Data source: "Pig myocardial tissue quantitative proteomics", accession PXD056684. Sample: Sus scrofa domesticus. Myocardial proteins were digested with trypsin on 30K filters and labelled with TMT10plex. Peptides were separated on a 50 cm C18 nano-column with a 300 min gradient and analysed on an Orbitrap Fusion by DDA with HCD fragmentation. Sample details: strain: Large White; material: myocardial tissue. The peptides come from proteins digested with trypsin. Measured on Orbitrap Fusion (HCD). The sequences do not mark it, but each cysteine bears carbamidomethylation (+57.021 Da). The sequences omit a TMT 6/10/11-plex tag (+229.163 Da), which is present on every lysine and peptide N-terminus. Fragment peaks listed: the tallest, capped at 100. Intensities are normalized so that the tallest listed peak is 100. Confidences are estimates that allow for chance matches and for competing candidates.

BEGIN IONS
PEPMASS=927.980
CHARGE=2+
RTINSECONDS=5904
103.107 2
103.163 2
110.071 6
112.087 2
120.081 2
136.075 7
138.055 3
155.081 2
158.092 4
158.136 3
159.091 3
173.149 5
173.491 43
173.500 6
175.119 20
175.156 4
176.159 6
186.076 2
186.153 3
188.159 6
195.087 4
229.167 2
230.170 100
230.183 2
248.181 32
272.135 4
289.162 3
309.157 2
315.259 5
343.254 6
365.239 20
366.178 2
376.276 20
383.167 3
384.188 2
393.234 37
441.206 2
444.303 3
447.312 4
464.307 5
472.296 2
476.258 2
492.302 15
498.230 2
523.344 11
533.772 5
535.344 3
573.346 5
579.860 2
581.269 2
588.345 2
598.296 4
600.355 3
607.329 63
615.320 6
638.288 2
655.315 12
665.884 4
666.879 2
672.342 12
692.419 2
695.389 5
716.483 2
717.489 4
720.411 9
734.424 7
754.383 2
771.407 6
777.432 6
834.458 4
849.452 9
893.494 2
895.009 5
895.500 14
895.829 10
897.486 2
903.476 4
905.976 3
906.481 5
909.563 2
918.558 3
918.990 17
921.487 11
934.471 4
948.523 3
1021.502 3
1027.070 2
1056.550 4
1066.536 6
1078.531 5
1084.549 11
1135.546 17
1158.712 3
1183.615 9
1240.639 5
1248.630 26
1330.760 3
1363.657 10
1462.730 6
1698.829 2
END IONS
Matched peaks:
y1	175.119
y2	289.162
y5	615.320
y6	672.342
y7	771.407
y8	934.471
y9	1021.502
y10	1078.531
y11	1135.546
y12	1248.630
y13	1363.657
y14	1462.730
b1	393.234
b2	492.302
b3	607.329
b4	720.411
b5	777.432
b6	834.458
b7	921.487
b8	1084.549
b9	1183.615
b10	1240.639
y1-NH3	158.092
y2-NH3	272.135
y5-NH3	598.296
y6-NH3	655.315
y7-NH3	754.383
b7-H2O	903.476
b8-H2O	1066.536
a1	365.239
a2	464.307
a4	692.419
a7	893.494
a8	1056.550
internal GP	155.081
internal GPTQ	384.188
internal PTQN	441.206
R-NH3 immonium	112.087
Y immonium	136.075
tag ion	230.170
Candidate: YVDLGGSYVGPTQNR
Certainty: secure
Matched intensity: 59%
Bond coverage: 12 of 14
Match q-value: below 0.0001
Measured neutral mass: 1853.945 Da
Probably mixed in: ITEIKDGDFK (2+), giving y1 376.276, b2 444.303, y2 523.344, b3 573.346, y4 695.389, b6 1158.712, b8 1330.760